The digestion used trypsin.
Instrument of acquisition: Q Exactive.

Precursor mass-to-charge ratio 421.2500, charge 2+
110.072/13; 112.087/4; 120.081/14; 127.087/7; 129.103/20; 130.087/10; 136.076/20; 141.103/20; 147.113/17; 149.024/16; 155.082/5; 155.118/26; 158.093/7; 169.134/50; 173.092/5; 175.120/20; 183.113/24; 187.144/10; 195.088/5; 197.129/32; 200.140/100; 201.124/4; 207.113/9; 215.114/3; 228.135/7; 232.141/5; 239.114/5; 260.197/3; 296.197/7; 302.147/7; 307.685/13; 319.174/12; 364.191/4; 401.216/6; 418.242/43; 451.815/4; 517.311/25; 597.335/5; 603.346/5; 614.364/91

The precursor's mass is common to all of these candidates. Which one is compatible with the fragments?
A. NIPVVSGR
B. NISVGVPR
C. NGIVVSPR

NIPVVSGR, choice A. b and y ions with a match: 8 for A, 4 for B and 1 for C.

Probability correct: 99%
Fragment assignments: {"Imm-R-NH3": 112.087, "y1-NH3": 158.093, "internal-PV-CO": 169.134, "y1": 175.120, "internal-PV": 197.129, "a2": 200.140, "y2-NH3": 215.114, "b2": 228.135, "y2": 232.141, "internal-PVV": 296.197, "y3-NH3": 302.147, "y6²⁺": 307.685, "y3": 319.174, "y4-NH3": 401.216, "y4": 418.242, "y5": 517.311, "y6-NH3": 597.335, "y6": 614.364}